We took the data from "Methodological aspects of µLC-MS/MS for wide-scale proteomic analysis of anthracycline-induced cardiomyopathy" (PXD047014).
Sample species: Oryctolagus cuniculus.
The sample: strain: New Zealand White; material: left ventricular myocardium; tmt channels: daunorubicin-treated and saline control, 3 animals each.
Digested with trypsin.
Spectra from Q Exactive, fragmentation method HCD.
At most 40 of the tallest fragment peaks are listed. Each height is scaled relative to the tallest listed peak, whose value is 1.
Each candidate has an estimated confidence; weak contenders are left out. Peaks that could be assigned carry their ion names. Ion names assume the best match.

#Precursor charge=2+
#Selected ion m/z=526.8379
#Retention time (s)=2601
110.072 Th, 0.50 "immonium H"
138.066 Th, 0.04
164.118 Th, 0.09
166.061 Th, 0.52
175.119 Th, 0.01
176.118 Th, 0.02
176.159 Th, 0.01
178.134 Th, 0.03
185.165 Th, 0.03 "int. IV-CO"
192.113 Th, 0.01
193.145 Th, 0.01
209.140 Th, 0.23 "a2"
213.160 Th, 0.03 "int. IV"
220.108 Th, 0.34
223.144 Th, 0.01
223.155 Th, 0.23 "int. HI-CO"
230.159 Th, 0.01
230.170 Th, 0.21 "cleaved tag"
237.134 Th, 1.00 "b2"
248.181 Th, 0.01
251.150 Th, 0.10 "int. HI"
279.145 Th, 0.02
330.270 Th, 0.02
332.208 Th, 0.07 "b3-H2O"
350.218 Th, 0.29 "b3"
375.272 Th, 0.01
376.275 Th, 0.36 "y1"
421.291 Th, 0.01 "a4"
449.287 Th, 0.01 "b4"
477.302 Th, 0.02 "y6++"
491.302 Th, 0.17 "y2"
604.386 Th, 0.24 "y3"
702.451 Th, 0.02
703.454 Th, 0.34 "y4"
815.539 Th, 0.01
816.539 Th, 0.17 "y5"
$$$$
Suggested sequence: VHIVIDK(tmt)
Chance of being right: 0.99
Mass error: +1.9 ppm; Explained intensity: 77%; Cleavages seen: 6 of 6; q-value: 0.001; Source protein: Titin (Q28633); Protein positions: 1128-1134; Protein's organism: Oryctolagus cuniculus; Measured neutral mass: 1051.661 Da